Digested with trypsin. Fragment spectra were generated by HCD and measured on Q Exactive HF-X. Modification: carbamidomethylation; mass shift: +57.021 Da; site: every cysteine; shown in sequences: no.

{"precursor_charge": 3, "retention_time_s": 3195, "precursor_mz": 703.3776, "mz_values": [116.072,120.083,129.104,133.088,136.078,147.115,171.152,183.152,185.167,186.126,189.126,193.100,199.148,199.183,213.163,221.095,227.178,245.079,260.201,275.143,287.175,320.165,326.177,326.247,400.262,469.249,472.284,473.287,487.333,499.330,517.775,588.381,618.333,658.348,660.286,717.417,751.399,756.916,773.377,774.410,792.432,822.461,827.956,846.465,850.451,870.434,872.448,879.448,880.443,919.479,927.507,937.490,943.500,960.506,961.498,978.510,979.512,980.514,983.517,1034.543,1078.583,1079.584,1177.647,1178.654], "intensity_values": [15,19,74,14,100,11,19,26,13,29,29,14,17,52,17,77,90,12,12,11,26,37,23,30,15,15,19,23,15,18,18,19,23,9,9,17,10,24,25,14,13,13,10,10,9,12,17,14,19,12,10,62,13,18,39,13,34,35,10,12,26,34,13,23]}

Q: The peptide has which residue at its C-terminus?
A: Alanine, i.e. A.

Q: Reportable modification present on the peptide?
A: Modifications to report: none.

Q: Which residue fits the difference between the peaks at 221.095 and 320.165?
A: Gap: 99.070 | Match: valine (V) | Residue mass: 99.068

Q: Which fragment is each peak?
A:
189.126 y2
487.333 y5
588.381 y6
717.417 y7
846.465 y8
961.498 y9
221.095 b2
320.165 b3
822.461 b7
937.490 b8
469.249 b8 2+
1034.543 b9
517.775 b9 2+
960.506 b17 2+
919.479 b8-H2O
193.100 a2
287.175 int. TGK
326.177 int. LDP
400.262 int. TGKI
120.083 imm(F)
136.078 imm(Y)

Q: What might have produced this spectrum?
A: YGVFNKLDPIDEETGKIVA [0.99]

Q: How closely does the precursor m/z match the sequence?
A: The expected m/z is 703.3685, making the error +12.9 ppm.

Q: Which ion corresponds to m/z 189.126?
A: The peak at m/z 189.126 is y2: the last 2 residues (VA), charge 1+.

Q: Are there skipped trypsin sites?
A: Total missed: 2 (after K6 and K16).

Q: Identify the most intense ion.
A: The annotation at m/z 136.078 is imm(Y), which stands for the immonium ion of tyrosine.